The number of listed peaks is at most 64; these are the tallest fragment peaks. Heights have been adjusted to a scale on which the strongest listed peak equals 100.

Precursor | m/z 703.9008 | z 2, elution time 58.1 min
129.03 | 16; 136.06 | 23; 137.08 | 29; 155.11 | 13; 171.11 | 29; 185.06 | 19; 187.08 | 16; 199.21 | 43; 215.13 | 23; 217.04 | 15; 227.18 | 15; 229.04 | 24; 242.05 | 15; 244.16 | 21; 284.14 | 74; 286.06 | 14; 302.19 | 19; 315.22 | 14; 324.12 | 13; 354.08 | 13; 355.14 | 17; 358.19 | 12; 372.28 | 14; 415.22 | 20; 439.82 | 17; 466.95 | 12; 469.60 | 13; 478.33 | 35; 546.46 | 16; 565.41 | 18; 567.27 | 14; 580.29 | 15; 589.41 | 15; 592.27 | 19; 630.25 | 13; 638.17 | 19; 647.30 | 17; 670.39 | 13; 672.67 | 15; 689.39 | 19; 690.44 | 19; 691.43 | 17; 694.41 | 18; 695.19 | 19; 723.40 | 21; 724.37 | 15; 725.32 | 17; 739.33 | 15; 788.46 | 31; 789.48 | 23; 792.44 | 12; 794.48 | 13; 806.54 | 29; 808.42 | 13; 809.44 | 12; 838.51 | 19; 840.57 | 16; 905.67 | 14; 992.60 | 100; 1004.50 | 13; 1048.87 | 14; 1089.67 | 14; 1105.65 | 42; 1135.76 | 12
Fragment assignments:
m/z 155.11: y1
m/z 478.33: y4
m/z 592.27: y5
m/z 691.43: y6
m/z 806.54: y7
m/z 992.60: y9
m/z 1105.65: y10
m/z 302.19: b3
m/z 415.22: b4
m/z 137.08: y1-H2O
m/z 788.46: y7-H2O
m/z 171.11: b2-H2O
m/z 284.14: b3-H2O
m/z 695.19: prec-H2O^2
Suggested sequence: STLIGEDVNPLIK(+8)
P(correct): 99%
Modified residues: a heavy SILAC label on K13
Elemental formula: C56[13C]6H107N13[15N]2O21
Precursor error: -2.7 ppm
Matched intensity: 37%
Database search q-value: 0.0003
Residues the ladder does not order: S1-L3, G5-E6, P10-I12

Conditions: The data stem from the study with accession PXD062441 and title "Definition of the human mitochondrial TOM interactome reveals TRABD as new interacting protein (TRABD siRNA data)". The sample derives from Homo sapiens. Conditions of this sample: strain: HEK293 Flp-In T-REx; material: whole cell lysate; medium: SILAC DMEM high glucose with 10% dialyzed FBS; time: 72 h after siRNA transfection; silac mix: TRABD siRNA versus non-targeting siRNA. The proteins had been digested by trypsin. The measurements used Orbitrap Ascend as the mass spectrometer and HCD for fragmentation. Fragment tolerance: 0.5 m/z.